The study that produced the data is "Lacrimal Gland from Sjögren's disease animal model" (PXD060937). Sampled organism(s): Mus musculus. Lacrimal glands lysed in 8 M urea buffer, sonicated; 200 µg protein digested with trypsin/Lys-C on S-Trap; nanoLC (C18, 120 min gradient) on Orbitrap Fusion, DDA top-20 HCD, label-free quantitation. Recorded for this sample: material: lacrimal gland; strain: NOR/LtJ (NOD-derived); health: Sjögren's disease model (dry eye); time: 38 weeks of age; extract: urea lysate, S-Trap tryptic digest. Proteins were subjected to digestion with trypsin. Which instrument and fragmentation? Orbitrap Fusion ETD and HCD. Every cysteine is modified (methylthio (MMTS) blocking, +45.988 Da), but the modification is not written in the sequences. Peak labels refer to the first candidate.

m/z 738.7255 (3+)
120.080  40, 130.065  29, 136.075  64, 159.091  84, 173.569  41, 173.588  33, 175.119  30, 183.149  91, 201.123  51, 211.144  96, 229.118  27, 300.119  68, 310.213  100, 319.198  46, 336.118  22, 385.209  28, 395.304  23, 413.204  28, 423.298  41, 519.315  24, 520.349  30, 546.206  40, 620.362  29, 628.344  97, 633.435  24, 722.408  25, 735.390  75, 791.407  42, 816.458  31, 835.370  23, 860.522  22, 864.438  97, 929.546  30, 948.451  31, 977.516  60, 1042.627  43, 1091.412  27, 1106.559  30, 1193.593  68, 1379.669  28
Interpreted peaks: y3 (319.198), y5 (519.315), y6 (620.362), y7 (735.390), y8 (864.438), y9 (977.516), y10 (1106.559), y11 (1193.593), y12 (1379.669), b3 (300.119), b4 (413.204), b7 (722.408), y4-NH3++ (201.123), a4 (385.209), int(PLV) (310.213), int(IPLV) (423.298), int(PIPLV) (520.349), int(PIPLVI) (633.435), immonium W (159.091)
Match: SDPIPLVIWSEIEDTTVATK
Confidence: 75%
Alternatives: -